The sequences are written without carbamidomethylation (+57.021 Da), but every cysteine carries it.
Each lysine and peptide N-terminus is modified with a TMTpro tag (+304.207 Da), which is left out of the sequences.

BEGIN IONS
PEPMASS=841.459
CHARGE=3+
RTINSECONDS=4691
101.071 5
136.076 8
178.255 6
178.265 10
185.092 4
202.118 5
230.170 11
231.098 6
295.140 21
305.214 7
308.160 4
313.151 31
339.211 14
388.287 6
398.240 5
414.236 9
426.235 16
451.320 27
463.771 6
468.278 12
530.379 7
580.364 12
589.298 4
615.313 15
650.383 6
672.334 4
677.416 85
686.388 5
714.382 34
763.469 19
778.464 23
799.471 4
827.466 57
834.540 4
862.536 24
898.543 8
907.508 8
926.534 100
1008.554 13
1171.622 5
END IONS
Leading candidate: YM[Oxidation]VLVPSQLYTETPEK, probability 0.90
Mods: oxidation on M2
Explained intensity: 88%
Bonds covered: 12 of 15
Annotation: 101.071 is imm Q, 136.076 is imm Y, 185.092 is internal PS, 231.098 is internal TE, 295.140 is internal PSQ-H2O, 305.214 is cleaved tag, 313.151 is internal PSQ, 339.211 is y3^2, 426.235 is internal PSQL, 451.320 is y1, 468.278 is b1, 580.364 is y2, 589.298 is internal PSQLY, 615.313 is b2, 650.383 is b3-CH4SO, 677.416 is y3, 686.388 is a3, 714.382 is b3, 763.469 is b4-CH4SO, 778.464 is y4, 799.471 is a4, 827.466 is b4, 862.536 is b5-CH4SO, 898.543 is a5, 907.508 is y5, 926.534 is b5, 1008.554 is y6, 1171.622 is y7

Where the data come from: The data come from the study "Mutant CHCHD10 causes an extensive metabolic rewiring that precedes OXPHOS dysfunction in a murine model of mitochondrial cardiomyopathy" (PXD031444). Organism(s): Mus musculus. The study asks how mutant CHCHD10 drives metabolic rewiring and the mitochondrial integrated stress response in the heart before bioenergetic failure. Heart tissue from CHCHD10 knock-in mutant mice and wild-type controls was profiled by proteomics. Sample details: material: heart. Peptides were produced with trypsin as the protease. Fragmentation was carried out by HCD, with Orbitrap Fusion Lumos as the instrument.